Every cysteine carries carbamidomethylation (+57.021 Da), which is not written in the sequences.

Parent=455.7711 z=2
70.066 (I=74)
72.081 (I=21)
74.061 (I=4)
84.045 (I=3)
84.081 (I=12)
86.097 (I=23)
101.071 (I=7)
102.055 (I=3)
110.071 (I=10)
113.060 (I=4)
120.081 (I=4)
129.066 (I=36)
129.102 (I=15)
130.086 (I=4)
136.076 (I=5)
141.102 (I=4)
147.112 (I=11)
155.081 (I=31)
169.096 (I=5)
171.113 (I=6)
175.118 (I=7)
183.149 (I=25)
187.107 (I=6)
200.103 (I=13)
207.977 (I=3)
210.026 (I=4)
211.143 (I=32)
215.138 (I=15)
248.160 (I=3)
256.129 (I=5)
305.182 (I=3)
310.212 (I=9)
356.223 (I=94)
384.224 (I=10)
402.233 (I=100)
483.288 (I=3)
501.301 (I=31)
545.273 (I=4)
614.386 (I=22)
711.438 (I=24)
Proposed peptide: AGAPLVPGTK - 0.99
PTMs: none | Calculated mass: 909.5284 Da | Precursor mass error: -0.8 ppm | Share of listed intensity explained: 89% | Backbone bonds with an ion: 8 of 9 | Protein match: Biotin-dependent acyl-coenzyme A carboxylase alpha3 subunit (RAM_04760, A0A9R0U6B7) | Protein positions: 137-146 | Species: Amycolatopsis mediterranei
Ion assignments: 402.233 (y4), 356.223 (y7^2), 70.066 (immonium P), 129.066 (b2), 211.143 (internal PL), 501.301 (y5), 155.081 (internal PG), 183.149 (internal PL-CO), 711.438 (y7), 86.097 (immonium L/I), 614.386 (y6), 72.081 (immonium V), 129.102 (y1-H2O), 200.103 (b3), 84.081 (immonium K-NH3), 147.112 (y1), 384.224 (y4-H2O), 310.212 (internal PLV), 101.071 (a2), 256.129 (internal PGT), 169.096 (internal AP), 74.061 (immonium T), 130.086 (y1-NH3), 141.102 (internal AP-CO), 305.182 (y3), 248.160 (y2), 483.288 (y5-H2O)

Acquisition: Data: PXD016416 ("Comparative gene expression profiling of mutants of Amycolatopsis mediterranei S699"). Origin (species): Amycolatopsis mediterranei S699. Conditions of this sample: material: cells. Protein cleavage by trypsin. The measurements were made on Q Exactive.